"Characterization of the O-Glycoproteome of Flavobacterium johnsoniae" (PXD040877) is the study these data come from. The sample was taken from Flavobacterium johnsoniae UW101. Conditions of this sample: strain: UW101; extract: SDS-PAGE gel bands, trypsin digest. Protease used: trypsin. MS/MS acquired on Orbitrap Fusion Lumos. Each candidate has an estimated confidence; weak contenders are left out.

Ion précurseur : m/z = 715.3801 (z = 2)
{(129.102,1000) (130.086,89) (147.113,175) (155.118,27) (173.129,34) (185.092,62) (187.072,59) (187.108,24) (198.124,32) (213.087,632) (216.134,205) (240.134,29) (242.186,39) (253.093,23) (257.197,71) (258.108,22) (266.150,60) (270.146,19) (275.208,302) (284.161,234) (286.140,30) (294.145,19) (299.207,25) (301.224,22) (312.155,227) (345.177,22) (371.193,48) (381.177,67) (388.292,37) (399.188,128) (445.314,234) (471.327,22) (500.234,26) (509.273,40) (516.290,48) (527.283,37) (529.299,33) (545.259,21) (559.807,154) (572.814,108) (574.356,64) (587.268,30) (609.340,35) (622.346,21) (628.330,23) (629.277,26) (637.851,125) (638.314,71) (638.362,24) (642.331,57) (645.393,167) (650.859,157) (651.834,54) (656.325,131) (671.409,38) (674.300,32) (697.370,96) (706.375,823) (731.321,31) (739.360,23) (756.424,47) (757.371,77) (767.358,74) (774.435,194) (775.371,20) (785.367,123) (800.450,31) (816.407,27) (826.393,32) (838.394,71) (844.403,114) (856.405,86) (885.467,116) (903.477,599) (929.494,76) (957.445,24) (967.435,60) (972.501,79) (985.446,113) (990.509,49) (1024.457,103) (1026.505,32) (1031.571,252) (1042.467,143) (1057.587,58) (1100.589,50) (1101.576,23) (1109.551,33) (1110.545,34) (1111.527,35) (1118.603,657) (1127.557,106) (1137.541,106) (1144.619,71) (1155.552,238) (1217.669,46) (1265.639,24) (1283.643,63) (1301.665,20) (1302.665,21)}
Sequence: (+26)-EGVSKEEAEGLKK (confidence 85%)
Monoisotopic mass: 1428.7460 Da
Bond coverage: 12 of 12
Protein match: Large ribosomal subunit protein bL12 (rplL, A5FIJ2)
Species: Flavobacterium johnsoniae
Order not shown by the fragments: none
Peak labels: y1-H2O = 129.102, y1-NH3 = 130.086, y1 = 147.113, a2 = 185.092, int. EG = 187.072, int. VS = 187.108, int. SK-H2O = 198.124, b2 = 213.087, int. SK = 216.134, int. LK = 242.186, y2-H2O = 257.197, int. AEG = 258.108, y2 = 275.208, a3 = 284.161, b3-H2O = 294.145, int. GLK = 299.207, b3 = 312.155, int. SKE = 345.177, a4 = 371.193, b4-H2O = 381.177, y3 = 388.292, b4 = 399.188, y4 = 445.314, b5-H2O = 509.273, y9++ = 516.290, b5 = 527.283, y10++ = 559.807, y5 = 574.356, y11++ = 609.340, a6 = 628.330, y12++ = 637.851, b6-H2O = 638.314, b12++ = 642.331, y6 = 645.393, b6 = 656.325, precursor-H2O++ = 706.375, y7-H2O = 756.424, a7 = 757.371, b7-H2O = 767.358, y7 = 774.435, b7 = 785.367, b8-H2O = 838.394, b8 = 856.405, y8-H2O = 885.467, y8 = 903.477, b9-H2O = 967.435, b9 = 985.446, b10-H2O = 1024.457, y9 = 1031.571, b10 = 1042.467, y10-H2O = 1100.589, y10-NH3 = 1101.576, y10 = 1118.603, a11 = 1127.557, b11-H2O = 1137.541, b11 = 1155.552, y11 = 1217.669, b12-H2O = 1265.639, b12 = 1283.643